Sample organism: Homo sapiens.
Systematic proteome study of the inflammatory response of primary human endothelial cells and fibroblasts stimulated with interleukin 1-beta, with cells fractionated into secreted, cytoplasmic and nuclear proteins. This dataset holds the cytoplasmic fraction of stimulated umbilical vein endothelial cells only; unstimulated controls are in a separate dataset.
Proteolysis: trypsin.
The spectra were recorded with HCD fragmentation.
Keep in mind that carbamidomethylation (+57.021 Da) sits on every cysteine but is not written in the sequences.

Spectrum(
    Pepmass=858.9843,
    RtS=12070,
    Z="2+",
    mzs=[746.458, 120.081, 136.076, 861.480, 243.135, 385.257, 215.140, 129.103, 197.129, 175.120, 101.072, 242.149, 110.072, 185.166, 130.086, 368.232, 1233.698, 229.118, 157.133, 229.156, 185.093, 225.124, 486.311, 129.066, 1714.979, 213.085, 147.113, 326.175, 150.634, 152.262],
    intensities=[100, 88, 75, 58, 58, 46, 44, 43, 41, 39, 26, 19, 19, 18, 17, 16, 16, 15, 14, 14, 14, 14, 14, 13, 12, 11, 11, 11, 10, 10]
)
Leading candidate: ELIQTSALN(deam)FLTPLR
Confidence: 99%
Runners-up: nothing close
Calculated monoisotopic mass: 1715.9458 Da
Explained intensity: 62%
Protein: Endophilin-B1 (SH3GLB1, Q9Y371)
Observed mass: 1715.954 Da
Residues whose order the peaks leave open: E1-L2, I3-Q4, T5-L8, F10-L11, P13-L14
Identified fragments: 175.120 -> y1 | 385.257 -> y3 | 486.311 -> y4 | 746.458 -> y6 | 861.480 -> y7 | 1233.698 -> y11 | 243.135 -> b2 | 368.232 -> y3-NH3 | 225.124 -> b2-H2O | 215.140 -> a2 | 229.118 -> LN(deam) internal | 242.149 -> IQ internal | 101.072 -> imm Q | 120.081 -> imm F